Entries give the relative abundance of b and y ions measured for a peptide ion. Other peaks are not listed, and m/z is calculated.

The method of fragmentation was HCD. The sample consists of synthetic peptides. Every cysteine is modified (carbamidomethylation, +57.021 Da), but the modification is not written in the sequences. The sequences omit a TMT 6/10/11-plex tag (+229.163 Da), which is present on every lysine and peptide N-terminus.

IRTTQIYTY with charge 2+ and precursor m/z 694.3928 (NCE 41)
182.081 -> 34 [y1]
283.129 -> 30 [y2]
343.254 -> 11 [b1]
351.229 -> 11 [b4++]
415.258 -> 100 [b5++]
471.800 -> 32 [b6++]
499.355 -> 6 [b2]
553.332 -> 19 [b7++]
603.856 -> 3 [b8++]
701.451 -> 19 [b4]
829.509 -> 61 [b5]
942.593 -> 16 [b6]
1045.531 -> 1 [y8]
1105.657 -> 4 [b7]

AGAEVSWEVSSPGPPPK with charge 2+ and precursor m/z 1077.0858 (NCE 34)
301.207 -> 14 [b1]
358.229 -> 6 [b2]
376.276 -> 15 [y1]
429.266 -> 13 [b3]
473.328 -> 17 [y2]
558.308 -> 40 [b4]
570.381 -> 40 [y3]
657.377 -> 37 [b5]
667.434 -> 64 [y4]
724.456 -> 19 [y5]
744.409 -> 26 [b6]
821.508 -> 100 [y6]
908.540 -> 18 [y7]
930.488 -> 17 [b7]
995.572 -> 24 [y8]
1059.531 -> 43 [b8]
1094.641 -> 5 [y9]
1158.599 -> 27 [b9]
1223.683 -> 7 [y10]
1245.631 -> 14 [b10]
1332.663 -> 22 [b11]
1409.763 -> 5 [y11]
1486.738 -> 11 [b13]
1496.795 -> 11 [y12]

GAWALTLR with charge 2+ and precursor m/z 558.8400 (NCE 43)
175.119 -> 96 [y1]
287.192 -> 19 [b1]
288.203 -> 12 [y2]
358.229 -> 38 [b2]
389.251 -> 7 [y3]
415.748 -> 1 [y7++]
502.335 -> 5 [y4]
544.308 -> 54 [b3]
573.372 -> 8 [y5]
615.345 -> 100 [b4]
728.429 -> 33 [b5]
759.451 -> 6 [y6]
829.477 -> 12 [b6]
830.488 -> 8 [y7]

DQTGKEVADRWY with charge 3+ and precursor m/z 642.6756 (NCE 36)
182.081 -> 16 [y1]
345.197 -> 60 [b1]
368.160 -> 10 [y2]
473.256 -> 16 [b2]
494.795 -> 15 [b5++]
524.262 -> 91 [y3]
559.316 -> 57 [b6++]
574.303 -> 16 [b3]
608.851 -> 28 [b7++]
631.325 -> 9 [b4]
644.369 -> 24 [b8++]
648.351 -> 17 [y8++]
701.883 -> 100 [b9++]
727.385 -> 11 [y10++]
791.415 -> 24 [y11++]
809.394 -> 20 [y6]
938.437 -> 11 [y7]

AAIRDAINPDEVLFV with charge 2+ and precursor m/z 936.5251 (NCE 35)
265.155 -> 9 [y2]
301.207 -> 2 [b1]
372.244 -> 1 [b2]
470.793 -> 1 [b7++]
485.328 -> 1 [b3]
527.814 -> 9 [b8++]
576.340 -> 3 [b9++]
633.854 -> 45 [b10++]
698.375 -> 100 [b11++]
747.909 -> 54 [b12++]
756.457 -> 4 [b5]
804.451 -> 23 [b13++]
827.494 -> 1 [b6]
877.986 -> 3 [b14++]
940.578 -> 3 [b7]
1054.621 -> 6 [b8]
1266.700 -> 5 [b10]
1395.743 -> 7 [b11]
1494.811 -> 3 [b12]

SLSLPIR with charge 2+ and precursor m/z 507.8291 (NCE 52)
175.119 -> 93 [y1]
288.203 -> 3 [y2]
317.202 -> 41 [b1]
385.256 -> 21 [y3]
430.286 -> 42 [b2]
498.340 -> 5 [y4]
517.318 -> 100 [b3]
585.372 -> 4 [y5]
630.402 -> 16 [b4]
698.456 -> 2 [y6]

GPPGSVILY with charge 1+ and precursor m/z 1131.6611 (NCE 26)
287.192 -> 7 [b1]
384.244 -> 7 [b2]
538.319 -> 6 [b4]
625.351 -> 16 [b5]
724.419 -> 44 [b6]
748.424 -> 4 [y7]
837.503 -> 81 [b7]
845.477 -> 82 [y8]
950.587 -> 100 [b8]

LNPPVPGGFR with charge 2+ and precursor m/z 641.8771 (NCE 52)
175.119 -> 48 [y1]
267.145 -> 2 [y5++]
322.187 -> 4 [y2]
343.254 -> 62 [b1]
379.209 -> 5 [y3]
436.230 -> 4 [y4]
457.297 -> 100 [b2]
533.283 -> 26 [y5]
554.350 -> 13 [b3]
632.352 -> 2 [y6]
729.404 -> 8 [y7]
750.471 -> 1 [b5]
826.457 -> 9 [y8]
940.500 -> 2 [y9]